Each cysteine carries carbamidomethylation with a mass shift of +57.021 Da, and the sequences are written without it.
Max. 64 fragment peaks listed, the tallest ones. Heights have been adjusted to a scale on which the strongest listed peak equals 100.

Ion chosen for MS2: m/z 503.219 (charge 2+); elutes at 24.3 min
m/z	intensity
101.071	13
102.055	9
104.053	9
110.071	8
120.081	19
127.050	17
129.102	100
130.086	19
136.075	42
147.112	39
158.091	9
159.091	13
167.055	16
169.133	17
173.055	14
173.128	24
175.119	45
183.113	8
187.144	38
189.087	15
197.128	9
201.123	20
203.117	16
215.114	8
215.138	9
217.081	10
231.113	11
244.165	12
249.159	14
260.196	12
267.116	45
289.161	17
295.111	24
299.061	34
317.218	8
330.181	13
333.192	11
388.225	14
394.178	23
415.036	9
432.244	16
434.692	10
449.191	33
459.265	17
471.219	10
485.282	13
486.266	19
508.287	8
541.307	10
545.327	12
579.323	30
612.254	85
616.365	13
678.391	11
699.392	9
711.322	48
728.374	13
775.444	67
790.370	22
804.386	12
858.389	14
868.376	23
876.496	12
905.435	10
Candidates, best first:
- M(ox)FVYGGCR (confidence 0.99)
PTMs: oxidation on M1; Theoretical neutral mass: 1004.4208 Da; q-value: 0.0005; Protein match: Neurogenic locus notch homolog protein 1-like isoform X1 (LOC116305499, A0A6P8IW82); Protein positions: 401-408; Residues whose order the peaks leave open: G5-C7
Fragment assignments: [(104.053, "immonium M"), (120.081, "immonium F"), (136.075, "immonium Y"), (158.091, "y1-NH3+"), (175.119, "y1+"), (231.113, "b2-CH4SO+"), (267.116, "a2+"), (295.111, "b2+"), (330.181, "b3-CH4SO+"), (394.178, "b3+"), (449.191, "y4+"), (471.219, "parent-CH4SO++"), (612.254, "y5+"), (711.322, "y6+"), (858.389, "y7+")]

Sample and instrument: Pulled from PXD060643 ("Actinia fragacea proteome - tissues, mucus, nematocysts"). Derived from Actinia fragacea. Recorded for this sample: material: nematocysts; extract: SDT buffer protein extract, trypsin digest. Digestion protease: trypsin. Instrument of acquisition: Q Exactive HF.